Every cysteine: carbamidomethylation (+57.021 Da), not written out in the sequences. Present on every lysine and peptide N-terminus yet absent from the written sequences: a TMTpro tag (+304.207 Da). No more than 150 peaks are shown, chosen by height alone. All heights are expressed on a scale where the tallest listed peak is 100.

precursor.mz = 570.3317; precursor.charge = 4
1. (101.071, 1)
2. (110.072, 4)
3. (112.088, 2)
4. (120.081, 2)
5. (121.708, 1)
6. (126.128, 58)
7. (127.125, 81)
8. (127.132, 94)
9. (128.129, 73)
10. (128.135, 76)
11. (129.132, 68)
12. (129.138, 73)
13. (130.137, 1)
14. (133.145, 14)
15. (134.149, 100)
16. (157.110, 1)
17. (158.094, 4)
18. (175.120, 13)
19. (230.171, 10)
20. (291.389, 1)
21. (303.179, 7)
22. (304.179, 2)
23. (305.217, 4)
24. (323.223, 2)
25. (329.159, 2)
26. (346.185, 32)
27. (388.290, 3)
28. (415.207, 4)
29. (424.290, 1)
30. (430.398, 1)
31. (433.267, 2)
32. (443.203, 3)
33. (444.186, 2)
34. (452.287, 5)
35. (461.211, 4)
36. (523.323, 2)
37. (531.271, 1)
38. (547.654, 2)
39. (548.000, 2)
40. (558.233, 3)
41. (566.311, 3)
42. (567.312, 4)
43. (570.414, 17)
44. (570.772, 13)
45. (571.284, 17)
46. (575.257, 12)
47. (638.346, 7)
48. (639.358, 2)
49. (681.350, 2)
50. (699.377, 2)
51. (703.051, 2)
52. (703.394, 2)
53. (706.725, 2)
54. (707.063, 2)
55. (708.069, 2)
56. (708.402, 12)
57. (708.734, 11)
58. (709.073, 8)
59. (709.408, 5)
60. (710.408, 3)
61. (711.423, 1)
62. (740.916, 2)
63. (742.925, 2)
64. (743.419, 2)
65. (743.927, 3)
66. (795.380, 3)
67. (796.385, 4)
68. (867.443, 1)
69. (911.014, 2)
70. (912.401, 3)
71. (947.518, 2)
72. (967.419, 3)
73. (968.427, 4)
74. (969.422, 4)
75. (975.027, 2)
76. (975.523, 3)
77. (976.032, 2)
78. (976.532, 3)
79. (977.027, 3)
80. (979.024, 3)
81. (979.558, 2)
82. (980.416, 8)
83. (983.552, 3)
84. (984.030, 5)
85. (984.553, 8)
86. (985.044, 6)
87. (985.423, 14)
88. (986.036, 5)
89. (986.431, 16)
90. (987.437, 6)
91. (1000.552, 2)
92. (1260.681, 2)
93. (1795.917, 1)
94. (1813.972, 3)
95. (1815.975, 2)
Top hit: FADTQKDKEQR
ID confidence: 0.99
Modified residues: only the fixed ones
Theoretical neutral mass: 2277.2899 Da
Precursor mass error: +3.4 ppm
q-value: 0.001
Source protein: CUGBP Elav-like family member 2 (Celf2, Q9Z0H4)
Location: 209-219
Order not shown by the fragments: T4-Q5, D7-E9
Assigned peaks:
* 175.120 = y_1
* 303.179 = y_2
* 979.558 = y_5
* 547.654 = y_8 3+
* 452.287 = b_1
* 523.323 = b_2
* 638.346 = b_3
* 867.443 = b_5
* 157.110 = y_1-H2O
* 158.094 = y_1-NH3
* 699.377 = b_7-NH3 2+
* 424.290 = a_1
* 101.071 = immonium Q
* 112.088 = immonium R-NH3
* 120.081 = immonium F
* 305.217 = whole tag
* 126.128 = reporter ion
* 127.125 = reporter ion
* 127.132 = reporter ion
* 128.129 = reporter ion
* 128.135 = reporter ion
* 129.132 = reporter ion
* 129.138 = reporter ion
* 130.137 = reporter ion
* 133.145 = reporter ion
* 134.149 = reporter ion
* 304.179 = y_2 13C

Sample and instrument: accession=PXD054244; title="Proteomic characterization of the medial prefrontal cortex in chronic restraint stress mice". Taxon: Mus musculus. Sample conditions: material: medial prefrontal cortex. The protease here was trypsin. Acquisition was done on Orbitrap Fusion Lumos.